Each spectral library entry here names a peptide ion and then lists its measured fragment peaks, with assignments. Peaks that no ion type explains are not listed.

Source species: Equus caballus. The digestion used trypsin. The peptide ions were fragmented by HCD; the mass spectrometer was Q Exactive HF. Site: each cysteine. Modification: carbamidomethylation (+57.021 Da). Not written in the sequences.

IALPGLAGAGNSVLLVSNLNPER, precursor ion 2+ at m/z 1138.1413
[1639.874] 40 = y16+ | [1583.857] 19 = y15+ iso1 |
[1582.843] 11 = y15+ | [1511.825] 36 = y14+ |
[1340.763] 19 = y12+ | [1253.718] 14 = y11+ |
[1155.657] 64 = y10+ iso1 | [1154.650] 48 = y10+ |
[1042.566] 47 = y9+ iso1 | [1041.570] 41 = y9+ |
[989.545] 27 = y20++ | [928.483] 55 = y8+ |
[829.415] 100 = y7+ | [742.384] 20 = y6+ |
[725.361] 14 = y6-NH3+ | [628.339] 10 = y5+ |
[565.369] 17 = b6+ | [537.375] 11 = a6+ |
[515.256] 28 = y4+ | [467.260] 27 = int(PGLAGA) |
[452.286] 58 = b5+ | [424.293] 18 = a5+ |
[401.214] 64 = y3+ | [396.223] 13 = int(PGLAG) |
[381.249] 14 = int(LPGL) | [339.203] 69 = int(ALPG) |
[268.166] 70 = int(LPG) | [185.128] 53 = b2+ |
[175.119] 31 = y1+ | [157.133] 12 = a2+
How sure: secure, 99%

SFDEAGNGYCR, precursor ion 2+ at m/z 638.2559
[1041.399] 45 = y9+ | [926.378] 25 = y8+ |
[908.360] 7 = y8-H2O+ | [797.334] 47 = y7+ |
[726.297] 62 = y6+ | [709.263] 7 = y6-NH3+ |
[669.272] 13 = y5+ | [555.232] 15 = y4+ |
[350.135] 25 = b3+ | [335.147] 11 = y2+ |
[316.114] 8 = int(DEA) | [235.107] 27 = b2+ |
[207.113] 100 = a2+ | [175.119] 48 = y1+ |
[158.093] 9 = y1-NH3+ | [136.076] 23 = imm Y |
[133.043] 8 = imm C(cam) | [120.081] 34 = imm F |
[102.055] 9 = imm E
How sure: secure, 99%

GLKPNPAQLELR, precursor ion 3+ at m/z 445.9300
[658.389] 62 = y5+ | [530.330] 26 = y4+ |
[510.304] 100 = b5+ | [493.277] 14 = b5-NH3+ |
[417.245] 23 = y3+ | [288.203] 33 = y2+ |
[175.119] 86 = y1+ | [171.113] 10 = b2+ |
[158.092] 27 = y1-NH3+ | [143.118] 49 = a2+ |
[141.102] 14 = b3-H2O++ | [102.055] 22 = imm E |
[101.071] 17 = imm Q
How sure: secure, 99%

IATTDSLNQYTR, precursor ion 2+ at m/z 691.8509
[1269.611] 33 = y11+ | [1198.565] 69 = y10+ |
[1097.516] 66 = y9+ | [996.472] 91 = y8+ |
[979.453] 10 = y8-NH3+ | [881.445] 100 = y7+ |
[794.418] 36 = y6+ | [681.329] 68 = y5+ |
[664.308] 12 = y5-NH3+ | [567.287] 22 = y4+ |
[439.225] 22 = y3+ | [286.176] 16 = b3+ |
[276.166] 19 = y2+ | [203.102] 15 = int(TT) |
[201.123] 10 = int(SL) | [185.128] 77 = b2+ |
[185.092] 24 = int(TT-H2O) | [175.120] 55 = y1+ |
[173.092] 12 = int(AT) | [158.092] 12 = y1-NH3+ |
[157.133] 56 = a2+ | [136.076] 52 = imm Y |
[101.071] 13 = imm Q
How sure: secure, 99%